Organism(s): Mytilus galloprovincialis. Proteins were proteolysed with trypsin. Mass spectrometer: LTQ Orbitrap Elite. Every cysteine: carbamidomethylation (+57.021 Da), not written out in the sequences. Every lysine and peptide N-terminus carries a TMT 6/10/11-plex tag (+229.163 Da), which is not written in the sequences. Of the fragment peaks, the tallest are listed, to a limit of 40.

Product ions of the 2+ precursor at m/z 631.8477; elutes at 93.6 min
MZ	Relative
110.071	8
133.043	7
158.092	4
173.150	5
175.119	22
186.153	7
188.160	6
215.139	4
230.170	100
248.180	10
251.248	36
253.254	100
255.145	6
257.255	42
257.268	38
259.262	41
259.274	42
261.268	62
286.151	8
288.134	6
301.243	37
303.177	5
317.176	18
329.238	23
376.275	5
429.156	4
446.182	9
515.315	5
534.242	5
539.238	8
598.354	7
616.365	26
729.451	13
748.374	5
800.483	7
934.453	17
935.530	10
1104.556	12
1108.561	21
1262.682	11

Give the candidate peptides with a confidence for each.
* VWTIACQR (near certain, 99%)

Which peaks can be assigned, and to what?
133.043 -> imm(C(cam)), 158.092 -> y1-NH3, 175.119 -> y1, 230.170 -> cleaved tag, 286.151 -> y2-NH3, 301.243 -> a1, 303.177 -> y2, 329.238 -> b1, 446.182 -> y3-NH3, 515.315 -> b2, 534.242 -> y4, 598.354 -> b3-H2O, 616.365 -> b3, 729.451 -> b4, 748.374 -> y6, 800.483 -> b5, 934.453 -> y7, 1262.682 -> parent

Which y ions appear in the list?
y1, y2, y4, y6 and y7.

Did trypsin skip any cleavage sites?
Missed cleavages: none.

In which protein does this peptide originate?
Beta'-coat protein (MGAL_10B047961, A0A8B6CNW7), residues 274 to 281.